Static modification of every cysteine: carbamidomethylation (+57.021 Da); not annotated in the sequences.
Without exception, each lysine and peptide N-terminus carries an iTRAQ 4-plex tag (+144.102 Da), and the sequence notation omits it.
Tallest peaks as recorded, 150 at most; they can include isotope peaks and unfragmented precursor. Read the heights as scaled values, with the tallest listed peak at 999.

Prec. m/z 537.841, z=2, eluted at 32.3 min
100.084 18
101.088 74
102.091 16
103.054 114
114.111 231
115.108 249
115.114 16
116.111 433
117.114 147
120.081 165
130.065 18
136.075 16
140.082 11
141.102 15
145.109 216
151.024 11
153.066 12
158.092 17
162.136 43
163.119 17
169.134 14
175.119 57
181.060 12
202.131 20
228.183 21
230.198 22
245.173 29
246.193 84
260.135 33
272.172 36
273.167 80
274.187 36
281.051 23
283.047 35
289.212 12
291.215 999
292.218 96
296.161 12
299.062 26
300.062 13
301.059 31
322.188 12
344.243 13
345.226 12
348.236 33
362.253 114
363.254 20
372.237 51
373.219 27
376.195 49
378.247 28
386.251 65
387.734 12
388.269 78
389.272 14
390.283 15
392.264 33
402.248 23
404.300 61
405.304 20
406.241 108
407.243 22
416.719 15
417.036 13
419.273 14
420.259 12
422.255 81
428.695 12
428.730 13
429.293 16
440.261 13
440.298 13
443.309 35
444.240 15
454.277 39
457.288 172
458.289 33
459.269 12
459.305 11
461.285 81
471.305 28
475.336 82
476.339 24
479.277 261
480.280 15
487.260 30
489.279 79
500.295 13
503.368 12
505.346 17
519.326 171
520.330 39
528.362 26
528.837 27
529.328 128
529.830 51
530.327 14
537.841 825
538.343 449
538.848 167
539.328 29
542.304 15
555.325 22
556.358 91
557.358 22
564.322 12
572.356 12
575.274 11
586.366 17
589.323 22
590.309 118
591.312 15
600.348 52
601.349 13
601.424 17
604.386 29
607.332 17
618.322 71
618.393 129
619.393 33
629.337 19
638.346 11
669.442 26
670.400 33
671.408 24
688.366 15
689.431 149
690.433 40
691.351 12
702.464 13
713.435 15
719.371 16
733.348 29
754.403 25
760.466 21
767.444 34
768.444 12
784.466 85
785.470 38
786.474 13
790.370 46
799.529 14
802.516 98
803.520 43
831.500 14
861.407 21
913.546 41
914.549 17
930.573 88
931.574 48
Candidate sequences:
#1 QLAVLDK: near certain, 98%
Modifications: only the fixed ones; Share of listed intensity explained: 61%; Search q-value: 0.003; Protein match: Vitamin K-dependent protein S (PROS1, P07225); Precursor neutral mass: 1073.667 Da
Peak annotations: 114.111 = reporter | 115.108 = reporter | 115.114 = reporter | 116.111 = reporter | 117.114 = reporter | 145.109 = cleaved tag | 245.173 = a1 | 273.167 = b1 | 274.187 = y1-NH3 | 291.215 = y1 | 292.218 = y1 M+1 | 386.251 = b2 | 406.241 = y2 | 407.243 = y2 M+1 | 429.293 = a3 | 440.261 = b3-NH3 | 457.288 = b3 | 458.289 = b3 M+1 | 519.326 = y3 | 520.330 = y3 M+1 | 528.362 = a4 | 528.837 = prec-H2O^2 | 529.328 = prec-NH3^2 | 529.830 = prec-NH3^2 M+1 | 537.841 = prec^2 | 538.343 = prec^2 M+1 | 538.848 = prec^2 M+2 | 556.358 = b4 | 557.358 = b4 M+1 | 618.393 = y4 | 619.393 = y4 M+1 | 669.442 = b5 | 689.431 = y5 | 690.433 = y5 M+1 | 767.444 = b6-NH3 | 768.444 = b6-NH3 M+1 | 784.466 = b6 | 785.470 = b6 M+1 | 786.474 = b6 M+2 | 802.516 = y6 | 803.520 = y6 M+1

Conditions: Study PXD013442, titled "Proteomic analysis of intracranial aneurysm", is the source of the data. The sample was taken from Homo sapiens. Sample conditions: material: brain vessel tissue; groups in itraq mix: control and three intracranial aneurysm subgroups (pooled). The digesting enzyme was trypsin. Fragmentation: HCD; instrument: LTQ Orbitrap.